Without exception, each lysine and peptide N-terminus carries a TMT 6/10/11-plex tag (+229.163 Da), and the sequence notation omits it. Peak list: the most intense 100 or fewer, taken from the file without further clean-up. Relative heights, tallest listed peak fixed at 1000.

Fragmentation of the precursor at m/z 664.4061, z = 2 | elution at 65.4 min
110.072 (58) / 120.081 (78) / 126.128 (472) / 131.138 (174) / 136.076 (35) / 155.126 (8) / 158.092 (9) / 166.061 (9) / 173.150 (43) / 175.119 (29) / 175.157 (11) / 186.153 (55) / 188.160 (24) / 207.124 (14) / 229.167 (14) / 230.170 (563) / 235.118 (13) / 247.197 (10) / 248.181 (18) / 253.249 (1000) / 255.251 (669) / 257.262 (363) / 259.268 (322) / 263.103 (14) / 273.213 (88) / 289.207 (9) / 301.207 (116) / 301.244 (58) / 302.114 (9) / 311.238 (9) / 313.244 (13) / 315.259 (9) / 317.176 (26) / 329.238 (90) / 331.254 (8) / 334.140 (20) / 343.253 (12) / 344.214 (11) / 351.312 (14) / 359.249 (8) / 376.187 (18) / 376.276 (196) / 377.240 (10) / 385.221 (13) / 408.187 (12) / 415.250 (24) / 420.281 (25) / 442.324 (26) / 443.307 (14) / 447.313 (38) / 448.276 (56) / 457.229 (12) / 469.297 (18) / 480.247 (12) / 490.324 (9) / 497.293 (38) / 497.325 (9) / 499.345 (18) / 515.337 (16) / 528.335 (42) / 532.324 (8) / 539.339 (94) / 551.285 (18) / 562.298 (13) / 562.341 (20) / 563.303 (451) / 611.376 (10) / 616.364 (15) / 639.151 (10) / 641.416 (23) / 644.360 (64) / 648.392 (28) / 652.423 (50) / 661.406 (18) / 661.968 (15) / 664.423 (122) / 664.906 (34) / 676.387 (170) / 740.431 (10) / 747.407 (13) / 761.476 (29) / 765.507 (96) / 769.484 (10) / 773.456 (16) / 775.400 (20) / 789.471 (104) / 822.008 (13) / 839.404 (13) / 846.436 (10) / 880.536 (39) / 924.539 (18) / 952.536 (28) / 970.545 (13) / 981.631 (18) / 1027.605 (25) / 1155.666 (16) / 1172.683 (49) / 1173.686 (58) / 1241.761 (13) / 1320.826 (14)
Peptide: AFDLLYK
Conf.: confident, 99%
Calculated mass: 1326.7953 Da
Matched intensity: 43%
Backbone bonds with an ion: 6 of 6
Neutral mass: 1326.798 Da
Peak identities:
230.17 → cleaved tag
126.13 → tag reporter
563.30 → b3
376.28 → y1
131.14 → tag reporter
676.39 → b4
301.21 → b1
789.47 → b5
765.51 → y4
539.34 → y2
273.21 → a1
120.08 → Imm-F
448.28 → b2
652.42 → y3
880.54 → y5
136.08 → Imm-Y
761.48 → a5
648.39 → a4
952.54 → b6
1027.61 → y6
420.28 → a2
376.19 → internal FDL
924.54 → a6
359.25 → y1-17

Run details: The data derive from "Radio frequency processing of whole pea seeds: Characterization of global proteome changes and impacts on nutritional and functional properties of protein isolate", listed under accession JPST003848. The sample is from Lathyrus oleraceus subsp. oleraceus. Sample conditions: material: seed protein isolate. The proteins were cleaved with trypsin. The measurements were made on Q Exactive.